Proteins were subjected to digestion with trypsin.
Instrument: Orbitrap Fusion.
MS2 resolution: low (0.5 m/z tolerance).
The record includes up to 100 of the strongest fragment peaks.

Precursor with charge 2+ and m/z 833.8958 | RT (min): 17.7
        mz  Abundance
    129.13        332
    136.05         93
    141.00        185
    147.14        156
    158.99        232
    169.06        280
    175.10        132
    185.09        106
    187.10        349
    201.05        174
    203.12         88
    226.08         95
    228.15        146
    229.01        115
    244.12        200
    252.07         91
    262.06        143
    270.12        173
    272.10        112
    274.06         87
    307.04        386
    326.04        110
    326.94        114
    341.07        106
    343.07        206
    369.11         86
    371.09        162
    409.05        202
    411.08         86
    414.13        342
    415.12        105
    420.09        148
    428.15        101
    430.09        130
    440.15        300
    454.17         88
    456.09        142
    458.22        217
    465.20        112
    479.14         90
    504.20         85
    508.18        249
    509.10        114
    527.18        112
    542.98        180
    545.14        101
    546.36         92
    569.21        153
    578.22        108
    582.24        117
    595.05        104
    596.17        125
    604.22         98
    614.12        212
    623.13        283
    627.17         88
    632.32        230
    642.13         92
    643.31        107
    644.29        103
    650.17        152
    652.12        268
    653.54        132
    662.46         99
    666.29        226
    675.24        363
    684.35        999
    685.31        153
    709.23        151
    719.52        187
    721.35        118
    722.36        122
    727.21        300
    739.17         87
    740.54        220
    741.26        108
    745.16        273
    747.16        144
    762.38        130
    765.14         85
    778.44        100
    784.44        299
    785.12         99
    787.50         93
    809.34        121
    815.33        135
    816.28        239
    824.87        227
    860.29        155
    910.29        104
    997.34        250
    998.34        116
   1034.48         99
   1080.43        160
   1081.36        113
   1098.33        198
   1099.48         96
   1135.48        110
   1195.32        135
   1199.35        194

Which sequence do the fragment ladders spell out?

For the precursor at m/z 833.8958 in charge state 2+, the neutral mass is 1665.777 Da.

Series: y; read from: C-terminus; start: water plus a proton (19.018):
y1 147.14: +128.12 = K/Q
y2 262.06: +114.92 = D
y3 409.05: +146.99 = a gap consistent with F, or M(+15.99)
y4 508.18: +99.13 = V
y5 623.13: +114.95 = D
y6 722.36: +99.23 = V
y7 809.34: +86.98 = S
y8 910.29: +100.95 = T
y9 997.34: +87.05 = S
y10 1098.33: +100.99 = T
Gap between the last y ion and the whole peptide (MH+): 568.45 = a gap, left open

With a proton (1.007) as the starting point, the b ladder from the N-terminus reads:
b ion 187.10: +186.09 = a gap, perhaps W, or A + D, or E + G, or S + V
b ion 569.21: +382.11 = a gap, left open

The steps fix {186.09}{382.11}TSTSVDV{146.99}D(K/Q), where a mass stands for residues that they leave open.

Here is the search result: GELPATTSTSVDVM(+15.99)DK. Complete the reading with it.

GE weighs 186.064, for the gap of 186.09.
LPAT weighs 382.222, for the gap of 382.11.
M(+15.99) weighs 147.035, for the gap of 146.99.
Peptide mass: 1665.777 Da (calculated).

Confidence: very strong, 99%
Peaks accounted for:
y1-H2O	129.13
y1	147.14
a2	158.99
b2-H2O	169.06
b2	187.10
y2	262.06
a3	272.10
a4	369.11
y3	409.05
a5	440.15
y4	508.18
y4 M+1	509.10
b6	569.21
y5	623.13
y13-H2O++	675.24
y13++	684.35
y6	722.36
y7	809.34
prec-H2O++	824.87
y8	910.29
y9	997.34
y9 M+1	998.34
y10-H2O	1080.43
y10	1098.33
y10 M+1	1099.48